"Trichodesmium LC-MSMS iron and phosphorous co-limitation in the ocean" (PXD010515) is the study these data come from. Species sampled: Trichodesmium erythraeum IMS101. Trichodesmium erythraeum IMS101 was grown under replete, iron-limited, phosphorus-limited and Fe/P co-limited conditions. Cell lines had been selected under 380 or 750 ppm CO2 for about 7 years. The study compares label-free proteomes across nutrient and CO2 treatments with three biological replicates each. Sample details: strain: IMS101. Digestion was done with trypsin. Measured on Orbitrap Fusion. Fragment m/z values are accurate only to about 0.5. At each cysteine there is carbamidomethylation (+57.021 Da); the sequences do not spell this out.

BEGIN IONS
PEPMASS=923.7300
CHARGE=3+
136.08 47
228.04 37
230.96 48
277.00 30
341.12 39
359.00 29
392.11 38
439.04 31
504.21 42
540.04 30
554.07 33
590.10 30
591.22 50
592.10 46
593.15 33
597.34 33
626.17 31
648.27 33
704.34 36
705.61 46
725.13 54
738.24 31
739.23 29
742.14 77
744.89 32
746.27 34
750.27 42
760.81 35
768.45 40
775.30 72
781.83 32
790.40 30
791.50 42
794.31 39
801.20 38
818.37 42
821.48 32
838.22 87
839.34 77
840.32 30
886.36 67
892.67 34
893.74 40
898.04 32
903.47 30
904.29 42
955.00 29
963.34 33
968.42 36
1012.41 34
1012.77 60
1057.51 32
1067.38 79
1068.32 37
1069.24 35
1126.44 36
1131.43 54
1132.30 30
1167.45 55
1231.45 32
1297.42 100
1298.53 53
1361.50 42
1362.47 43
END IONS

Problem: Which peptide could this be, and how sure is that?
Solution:
1. FEM[Oxidation]DDEDGLNLITEYETM[Oxidation]SSIER | firm

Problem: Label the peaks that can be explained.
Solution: 839.34 -> y7, 1131.43 -> y9, 591.22 -> y5, 136.08 -> imm Y, 1362.47 -> y11 iso1, 504.21 -> y4, 1361.50 -> y11, 794.31 -> y13 2+, 968.42 -> y8, 648.27 -> b11 2+, 738.24 -> y6, 1132.30 -> y9 iso1, 840.32 -> y7 iso1, 277.00 -> b2

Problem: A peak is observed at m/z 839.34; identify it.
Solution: The peak at m/z 839.34 comes from y7, that is, the last 7 residues (TMSSIER), charge 1+.

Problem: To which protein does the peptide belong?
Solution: Chromophore lyase CpcS/CpeS 2 (cpcS2, Q10XT3), residues 118 to 140.